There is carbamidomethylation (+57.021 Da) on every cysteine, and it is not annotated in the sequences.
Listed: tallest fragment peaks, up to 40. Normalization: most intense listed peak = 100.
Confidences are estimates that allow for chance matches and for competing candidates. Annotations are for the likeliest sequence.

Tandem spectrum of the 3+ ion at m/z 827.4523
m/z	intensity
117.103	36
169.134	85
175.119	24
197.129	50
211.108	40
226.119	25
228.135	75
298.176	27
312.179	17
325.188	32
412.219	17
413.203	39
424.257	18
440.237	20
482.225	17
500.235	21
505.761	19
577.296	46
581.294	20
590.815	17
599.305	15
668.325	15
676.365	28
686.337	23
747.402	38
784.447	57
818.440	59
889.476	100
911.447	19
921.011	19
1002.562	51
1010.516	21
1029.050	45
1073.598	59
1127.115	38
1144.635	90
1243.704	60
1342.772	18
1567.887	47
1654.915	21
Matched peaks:
169.134 → int. PV-CO
175.119 → y1
197.129 → int. PV
211.108 → b2-NH3
226.119 → int. QP
228.135 → b2
298.176 → int. PVT
312.179 → y2
325.188 → b3
412.219 → int. VSPQ
413.203 → int. PVTD
424.257 → b4
440.237 → y3
500.235 → int. PVTDS
577.296 → y4
599.305 → int. PVTDSV
676.365 → y5
747.402 → y6
784.447 → y15++
818.440 → y7
889.476 → y8
921.011 → y18++
1002.562 → y9
1010.516 → b10
1029.050 → y20++
1073.598 → y10
1127.115 → y22++
1144.635 → y11
1243.704 → y12
1342.772 → y13
1567.887 → y15
1654.915 → y16
Top hit: VQPVTDSVSPQVVAAIAAAVHQHR (prob. 99%)
Modified residues: none; Monoisotopic mass: 2479.3296 Da; Precursor mass error: +2.2 ppm; Backbone bonds with an ion: 20 of 23; Protein: Probable oxaloacetate decarboxylase gamma chain 1 (oadG1, Q9KUH2); Location: 57-80; Protein's organism: Vibrio cholerae; Measured neutral mass: 2479.335 Da; Order not shown by the fragments: V1-Q2, T5-D6, S7-V8

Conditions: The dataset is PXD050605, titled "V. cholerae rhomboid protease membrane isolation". Origin (species): Vibrio cholerae O1 biovar El Tor str. N16961. Experimental condition: strain: N16961; material: membrane fraction; fraction: gel band 10. The protein sample was treated with trypsin for digestion. Acquisition was done on Orbitrap Fusion Lumos.